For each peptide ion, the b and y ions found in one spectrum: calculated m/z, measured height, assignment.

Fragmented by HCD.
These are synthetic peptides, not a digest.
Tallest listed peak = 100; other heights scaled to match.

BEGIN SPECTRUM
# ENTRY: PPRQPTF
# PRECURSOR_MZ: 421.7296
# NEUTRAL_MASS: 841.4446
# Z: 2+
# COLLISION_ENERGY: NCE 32
166.086 (11%) y1
195.113 (1%) b2
240.140 (7%) b4++
267.134 (3%) y2
288.666 (2%) b5++
339.190 (5%) b6++
351.214 (3%) b3
364.187 (5%) y3
373.203 (4%) y6++
479.272 (10%) b4
492.245 (1%) y4
648.346 (6%) y5
677.373 (2%) b6
745.399 (100%) y6
END SPECTRUM

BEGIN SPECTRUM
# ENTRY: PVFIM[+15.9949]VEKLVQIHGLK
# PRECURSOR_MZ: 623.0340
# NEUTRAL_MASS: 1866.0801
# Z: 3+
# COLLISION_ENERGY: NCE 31
147.113 (36%) y1
159.113 (3%) y3++
197.128 (52%) b2
260.197 (9%) y2
317.218 (14%) y3
344.197 (23%) b3
454.277 (17%) y4
457.281 (8%) b4
480.765 (3%) b8++
518.337 (5%) y9++
537.307 (11%) b9++
567.361 (9%) y5
582.859 (5%) y10++
604.316 (14%) b5
632.393 (8%) y11++
650.870 (5%) b11++
695.420 (20%) y6
703.385 (8%) b6
705.911 (30%) y12++
762.453 (29%) y13++
794.488 (27%) y7
832.427 (14%) b7
835.987 (100%) y14++
885.521 (33%) y15++
907.572 (23%) y8
1035.667 (11%) y9
1164.710 (14%) y10
1263.778 (9%) y11
END SPECTRUM

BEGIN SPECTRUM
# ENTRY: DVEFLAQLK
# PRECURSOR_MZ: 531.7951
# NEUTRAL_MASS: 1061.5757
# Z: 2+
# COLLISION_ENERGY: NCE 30
147.113 (9%) y1
215.103 (67%) b2
260.197 (13%) y2
286.692 (4%) y5++
344.145 (30%) b3
388.255 (15%) y3
459.293 (52%) y4
491.214 (7%) b4
572.377 (41%) y5
719.445 (65%) y6
848.488 (100%) y7
END SPECTRUM

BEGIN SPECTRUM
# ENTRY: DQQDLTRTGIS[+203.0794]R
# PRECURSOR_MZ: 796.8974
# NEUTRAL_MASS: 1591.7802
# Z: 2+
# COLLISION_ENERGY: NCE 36
175.119 (28%) y1
244.093 (17%) b2
372.151 (3%) b3
446.746 (2%) y6++
465.230 (2%) y2
487.178 (7%) b4
497.270 (3%) y7++
553.812 (58%) y8++
600.262 (3%) b5
611.325 (6%) y9++
635.336 (5%) y4
675.355 (3%) y10++
736.384 (7%) y5
739.384 (100%) y11++
857.411 (4%) b7
1015.480 (2%) b9
1128.564 (4%) b10
1418.676 (3%) b11
END SPECTRUM

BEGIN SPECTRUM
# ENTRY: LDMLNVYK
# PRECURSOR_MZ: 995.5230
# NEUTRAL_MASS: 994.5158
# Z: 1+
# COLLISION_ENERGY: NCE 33
147.113 (15%) y1
229.118 (27%) b2
310.176 (57%) y2
360.159 (100%) b3
409.245 (30%) y3
473.243 (25%) b4
523.287 (46%) y4
587.286 (42%) b5
636.372 (13%) y5
686.354 (44%) b6
767.412 (26%) y6
882.439 (5%) y7
END SPECTRUM

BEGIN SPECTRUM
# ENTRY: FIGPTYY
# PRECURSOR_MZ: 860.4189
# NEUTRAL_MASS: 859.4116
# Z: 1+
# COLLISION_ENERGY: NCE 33
182.081 (12%) y1
261.160 (15%) b2
318.181 (14%) b3
345.145 (100%) y2
446.192 (8%) y3
543.245 (65%) y4
600.266 (46%) y5
679.345 (12%) b6
END SPECTRUM

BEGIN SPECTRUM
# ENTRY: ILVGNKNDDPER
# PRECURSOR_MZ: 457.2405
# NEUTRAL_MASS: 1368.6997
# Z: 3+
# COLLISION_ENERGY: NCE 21
227.175 (18%) b2
401.214 (9%) y3
494.228 (2%) y8++
516.241 (1%) y4
522.739 (17%) y9++
572.273 (100%) y10++
628.815 (21%) y11++
745.311 (2%) y6
END SPECTRUM